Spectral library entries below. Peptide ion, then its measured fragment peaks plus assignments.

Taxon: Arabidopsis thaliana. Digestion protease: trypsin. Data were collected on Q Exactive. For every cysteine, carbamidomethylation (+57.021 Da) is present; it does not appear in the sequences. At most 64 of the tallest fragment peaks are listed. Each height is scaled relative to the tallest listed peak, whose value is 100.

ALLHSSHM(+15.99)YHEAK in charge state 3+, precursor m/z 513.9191
[
#1 (129.1030 49) "y1-H2O"
#2 (130.0870 27) "y1-NH3"
#3 (136.0760 6) "Y immonium"
#4 (147.1130 34) "y1"
#5 (157.1340 100) "a2"
#6 (166.0620 13)
#7 (175.1200 15)
#8 (185.1290 51) "b2"
#9 (199.1820 6)
#10 (200.1400 20) "y2-H2O"
#11 (218.1510 42) "y2"
#12 (223.1560 11) "internal-LH-CO"
#13 (225.0990 21) "internal-HS"
#14 (228.1350 14)
#15 (234.1250 13)
#16 (251.1510 43) "internal-LH"
#17 (267.1140 7)
#18 (287.1360 11)
#19 (299.1730 7)
#20 (329.1840 13) "y3-H2O"
#21 (338.1850 8) "internal-LHS"
#22 (345.2140 7)
#23 (347.1950 11) "y3"
#24 (359.7050 15)
#25 (373.7030 9) "b7++"
#26 (385.2580 28)
#27 (393.5180 12)
#28 (407.2770 6) "a4"
#29 (414.8510 14) "y10+++"
#30 (430.1720 7) "internal-YHE"
#31 (431.2190 6)
#32 (434.2110 6)
#33 (435.2750 6) "b4"
#34 (449.1830 6)
#35 (452.5470 6) "y11+++"
#36 (481.2010 8)
#37 (484.2530 17) "y4"
#38 (492.5880 6) "prec-CH4SO+++"
#39 (505.2200 5)
#40 (516.7210 8)
#41 (521.2440 17) "y9-CH4SO++"
#42 (548.7150 6)
#43 (551.2850 5)
#44 (553.2420 11) "y9++"
#45 (569.7450 7)
#46 (580.7670 12)
#47 (583.2860 13)
#48 (589.7730 35) "y10-CH4SO++"
#49 (612.7690 13) "y10-H2O++"
#50 (621.7710 24) "y10++"
#51 (629.8020 8)
#52 (646.3180 20) "y11-CH4SO++"
#53 (647.3180 22) "y5"
#54 (678.3130 12) "y11++"
#55 (695.2980 6)
#56 (730.3540 14) "y6-CH4SO"
#57 (794.3540 10) "y6"
#58 (824.3350 7)
#59 (867.4160 6) "y7-CH4SO"
#60 (888.3350 6)
#61 (895.3760 6)
#62 (954.4510 9) "y8-CH4SO"
#63 (1041.4800 22) "y9-CH4SO"
#64 (1105.4790 14) "y9"
]
P(correct): 99%

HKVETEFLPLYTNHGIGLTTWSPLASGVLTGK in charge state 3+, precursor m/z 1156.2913
[
#1 (120.0820 40) "F immonium"
#2 (129.1030 70) "y1-H2O"
#3 (130.0870 12) "y1-NH3"
#4 (136.0770 12) "Y immonium"
#5 (147.1140 16) "y1"
#6 (159.0920 11) "W immonium"
#7 (204.1360 14) "y2"
#8 (211.1450 11) "internal-LP"
#9 (248.1520 30) "b2-H2O"
#10 (266.1620 65) "b2"
#11 (292.1310 20)
#12 (294.1820 13)
#13 (305.1840 30) "y3"
#14 (334.1420 13)
#15 (347.2200 28) "b3-H2O"
#16 (365.2320 24) "b3"
#17 (418.2700 35) "y4"
#18 (460.1820 10)
#19 (494.2780 16) "b4"
#20 (531.2240 25)
#21 (549.2330 20)
#22 (574.3570 20) "y6"
#23 (658.3250 28)
#24 (661.3930 32) "y7"
#25 (724.3650 15) "b6"
#26 (732.4270 18) "y8"
#27 (767.3020 17)
#28 (773.3510 28)
#29 (871.4370 17) "b7"
#30 (884.4480 18)
#31 (920.4210 100)
#32 (940.4800 13) "b16++"
#33 (942.5710 51) "y10"
#34 (966.5150 10) "b8-H2O"
#35 (984.5230 57) "b8"
#36 (1025.5510 11) "b18++"
#37 (1029.6030 31) "y11"
#38 (1030.5850 19)
#39 (1033.5179 29)
#40 (1034.5010 15)
#41 (1150.6121 23) "prec-NH3+++"
#42 (1215.6710 17) "y12"
#43 (1242.1730 30) "y24++"
#44 (1243.6460 100)
#45 (1263.1490 16) "b22++"
#46 (1316.7130 19) "y13"
#47 (1357.6851 32)
#48 (1417.7920 22) "y14"
#49 (1418.7650 11)
#50 (1444.7220 37)
#51 (1487.7780 12)
#52 (1545.7720 50)
#53 (1552.3080 14)
#54 (1572.8120 12) "b13"
#55 (1587.8879 23) "y16"
#56 (1588.8940 25) "y16 M+1"
#57 (1589.8621 13)
#58 (1592.8459 7) "y30-NH3++"
#59 (1601.3430 19) "y30++"
#60 (1745.8000 12)
#61 (1746.8070 17)
#62 (1757.9840 17) "y18"
#63 (1758.9720 20)
#64 (1764.8370 13)
]
P(correct): 99%

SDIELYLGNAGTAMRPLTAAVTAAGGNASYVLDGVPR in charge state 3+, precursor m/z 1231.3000
[
#1 (175.1200 17) "y1"
#2 (243.1350 14) "internal-IE"
#3 (272.1730 45) "y2"
#4 (283.1420 28)
#5 (316.1500 11) "b3"
#6 (341.1840 33)
#7 (346.1850 22)
#8 (359.1960 23)
#9 (368.2340 12)
#10 (396.2270 21)
#11 (428.2640 80) "y4"
#12 (444.2840 14)
#13 (445.1950 34) "b4"
#14 (454.2700 18) "internal-PLTAA"
#15 (475.2270 15)
#16 (543.2940 13) "y5"
#17 (558.2820 29) "b5"
#18 (656.3790 15) "y6"
#19 (675.3470 29)
#20 (703.3380 11) "b6-H2O"
#21 (721.3460 33) "b6"
#22 (737.3980 13)
#23 (755.4380 16) "y7"
#24 (822.4110 14)
#25 (823.4180 15)
#26 (834.4330 16) "b7"
#27 (893.4550 22) "b17-NH3++"
#28 (894.4580 23)
#29 (918.5090 12) "y8"
#30 (994.5250 15)
#31 (995.0260 47)
#32 (1005.5390 29) "y9"
#33 (1022.5010 16)
#34 (1023.5030 23) "b20++"
#35 (1024.4910 12)
#36 (1076.5620 25) "y10"
#37 (1136.5861 19)
#38 (1137.6040 13)
#39 (1190.6340 15) "y11"
#40 (1247.6429 30) "y12"
#41 (1264.6440 14)
#42 (1304.6710 71) "y13"
#43 (1308.6920 16) "y27++"
#44 (1350.6770 16)
#45 (1351.6770 44)
#46 (1352.6820 45)
#47 (1375.7030 45) "y14"
#48 (1429.7321 47) "y30++"
#49 (1446.7390 20) "y15"
#50 (1464.7540 24)
#51 (1465.7629 25)
#52 (1486.2750 23) "y31++"
#53 (1535.8020 15)
#54 (1536.7830 15)
#55 (1547.8060 28) "y16"
#56 (1567.8040 19) "y32++"
#57 (1591.8190 22)
#58 (1592.8210 87)
#59 (1593.8180 100)
#60 (1705.8920 16)
#61 (1706.9130 21)
#62 (1820.9340 18)
#63 (1988.0510 35)
#64 (1989.0460 97)
]
P(correct): 99%